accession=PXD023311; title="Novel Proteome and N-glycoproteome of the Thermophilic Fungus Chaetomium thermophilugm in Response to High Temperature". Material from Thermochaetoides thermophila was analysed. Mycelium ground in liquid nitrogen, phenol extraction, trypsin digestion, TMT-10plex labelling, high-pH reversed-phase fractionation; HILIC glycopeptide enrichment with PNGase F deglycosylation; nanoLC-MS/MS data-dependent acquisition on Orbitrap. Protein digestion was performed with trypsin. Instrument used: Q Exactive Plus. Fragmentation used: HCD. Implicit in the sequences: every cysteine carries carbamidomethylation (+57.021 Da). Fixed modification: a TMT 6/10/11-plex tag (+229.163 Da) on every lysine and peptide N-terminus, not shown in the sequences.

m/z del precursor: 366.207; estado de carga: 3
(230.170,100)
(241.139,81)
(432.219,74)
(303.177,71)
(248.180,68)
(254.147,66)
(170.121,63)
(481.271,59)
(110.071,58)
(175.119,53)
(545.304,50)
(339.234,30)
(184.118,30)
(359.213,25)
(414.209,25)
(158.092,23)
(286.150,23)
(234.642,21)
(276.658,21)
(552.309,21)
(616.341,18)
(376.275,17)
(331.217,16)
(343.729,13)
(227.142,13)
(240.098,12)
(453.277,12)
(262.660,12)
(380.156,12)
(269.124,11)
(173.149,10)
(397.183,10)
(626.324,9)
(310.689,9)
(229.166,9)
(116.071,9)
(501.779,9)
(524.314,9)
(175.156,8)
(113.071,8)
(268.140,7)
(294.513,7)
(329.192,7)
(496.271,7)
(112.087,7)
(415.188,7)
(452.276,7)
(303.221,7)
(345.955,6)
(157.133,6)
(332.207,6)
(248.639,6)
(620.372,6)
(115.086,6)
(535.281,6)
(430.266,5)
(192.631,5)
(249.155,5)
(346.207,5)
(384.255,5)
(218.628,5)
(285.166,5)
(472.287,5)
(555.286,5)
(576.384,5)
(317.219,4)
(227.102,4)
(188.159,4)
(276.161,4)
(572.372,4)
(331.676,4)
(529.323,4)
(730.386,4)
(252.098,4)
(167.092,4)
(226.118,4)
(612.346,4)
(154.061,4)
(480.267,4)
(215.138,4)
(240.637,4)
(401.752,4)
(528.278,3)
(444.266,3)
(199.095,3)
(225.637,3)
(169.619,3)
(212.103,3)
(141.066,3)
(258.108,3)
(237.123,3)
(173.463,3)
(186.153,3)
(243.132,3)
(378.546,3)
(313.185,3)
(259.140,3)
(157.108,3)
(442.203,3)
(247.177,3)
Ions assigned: y(1) +R (175.119), y(2) +Q (303.177), y(3) +E (432.219), y(4) +L (545.304), y(5) +A (616.341), y(6) +N (730.386), b(1)++ +H (184.118), b(2) +N (481.271), b(2)++ (241.139), b(3) +A (552.309), b(3)++ (276.658), y(1)-H2O (157.108), y(1)-NH3 (158.092), y(2)-H2O (285.166), y(2)-NH3 (286.150), y(3)-H2O (414.209), y(3)-NH3 (415.188), y(4)-NH3 (528.278), b(3)-NH3 (535.281), a(1) (339.234), a(2) (453.277), a(3) (524.314), internal-LE-CO (215.138), internal-EQ-H2O (240.098), internal-LE (243.132), internal-EQ (258.108), immonium H (110.071), immonium R-NH3 (112.087), intact tag (230.170)
Shortlist:
  HNALEQR - almost certain, 99%
Formula: C43[13C]4H78N15[15N]O14
Theoretical neutral mass: 1095.5988 Da
Cleavages seen: 6 of 6
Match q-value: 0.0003
Species: Chaetomium thermophilum
Residues the ladder does not order: none